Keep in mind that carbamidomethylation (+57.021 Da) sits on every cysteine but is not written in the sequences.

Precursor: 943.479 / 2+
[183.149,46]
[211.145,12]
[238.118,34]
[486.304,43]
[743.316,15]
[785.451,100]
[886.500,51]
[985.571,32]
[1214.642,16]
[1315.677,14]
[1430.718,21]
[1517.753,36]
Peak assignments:
- 486.304: y4
- 785.451: y7 +PTT
- 886.500: y8 +T
- 985.571: y9 +V
- 1214.642: y11 +ND
- 1315.677: y12 +T
- 1430.718: y13 +D
- 1517.753: y14 +S
- 238.118: b3-H2O
- 183.149: int(PI-CO)
- 211.145: int(PI)
Best hit: GTPISDTNDVTPTTPITR - high
PTMs: none; Calculated monoisotopic mass: 1884.9429 Da; Intensity explained: 96%; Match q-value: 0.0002; Order taken from the database: G1-I4, N8-D9, P12-T14, P15-R18

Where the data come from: Material from Caenorhabditis elegans was analysed. Sample conditions: material: whole animals, neuronal proteins labelled by TurboID; genotype: pkc-1(nj3) loss of function; pan-neuronal TurboID; time: young adult; extract: streptavidin-enriched proteins, total peptides. Proteins were proteolysed with trypsin. Instrument: Q Exactive HF; fragmentation: HCD.